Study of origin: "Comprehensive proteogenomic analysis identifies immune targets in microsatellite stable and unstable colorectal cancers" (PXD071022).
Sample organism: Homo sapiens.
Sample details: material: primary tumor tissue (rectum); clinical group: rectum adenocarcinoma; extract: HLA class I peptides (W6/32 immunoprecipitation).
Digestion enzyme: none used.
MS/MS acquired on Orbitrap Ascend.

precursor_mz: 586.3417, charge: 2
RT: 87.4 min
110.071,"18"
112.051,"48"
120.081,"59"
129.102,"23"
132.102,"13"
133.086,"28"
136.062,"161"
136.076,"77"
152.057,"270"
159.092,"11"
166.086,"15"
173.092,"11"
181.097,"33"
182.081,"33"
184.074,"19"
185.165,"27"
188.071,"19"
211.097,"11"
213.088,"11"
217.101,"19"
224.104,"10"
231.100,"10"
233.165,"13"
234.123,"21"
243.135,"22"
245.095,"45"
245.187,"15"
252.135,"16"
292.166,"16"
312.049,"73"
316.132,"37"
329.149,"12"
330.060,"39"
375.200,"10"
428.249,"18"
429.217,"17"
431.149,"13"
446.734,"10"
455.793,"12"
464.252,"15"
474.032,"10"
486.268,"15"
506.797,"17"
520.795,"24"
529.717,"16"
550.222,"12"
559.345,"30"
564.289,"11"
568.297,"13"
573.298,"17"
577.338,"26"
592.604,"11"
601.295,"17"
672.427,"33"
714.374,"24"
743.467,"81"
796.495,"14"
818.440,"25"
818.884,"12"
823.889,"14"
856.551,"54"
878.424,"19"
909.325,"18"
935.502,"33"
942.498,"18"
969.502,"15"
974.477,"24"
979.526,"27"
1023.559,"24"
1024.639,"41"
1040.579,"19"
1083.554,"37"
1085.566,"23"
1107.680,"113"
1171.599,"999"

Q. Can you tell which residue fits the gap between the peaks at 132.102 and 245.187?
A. The spacing of 113.085 matches leucine or isoleucine (L/I), whose residue mass is 113.084.

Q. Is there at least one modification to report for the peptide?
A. Yes, oxidation on M1.

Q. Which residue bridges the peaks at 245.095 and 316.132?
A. A residue mass of 71.037, that of alanine (A), matches the observed gap of 71.037.

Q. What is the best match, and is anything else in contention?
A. M[+15.9949]PALALKGELL [99%]

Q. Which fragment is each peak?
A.
mz,ion
132.102,y1
181.097,b2-CH4SO
217.101,a2
245.095,b2
245.187,y2
252.135,b3-CH4SO
316.132,b3
429.217,b4
464.252,b9²⁺
520.795,b10²⁺
559.345,y5
577.338,precursor-H2O²⁺
672.427,y6
743.467,y7
856.551,y8
1023.559,b10-NH3
1024.639,y10
1040.579,b10

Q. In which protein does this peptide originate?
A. Platelet-derived growth factor receptor beta (PDGFRB, P09619), residues 7 to 17.

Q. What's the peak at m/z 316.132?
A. mz=316.132; ion=b3; description=the first 3 residues (MPA), charge 1+

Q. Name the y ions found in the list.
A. y1, y2, y5, y6, y7, y8 and y10.

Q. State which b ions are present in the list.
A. b2, b3, b4, b9 and b10.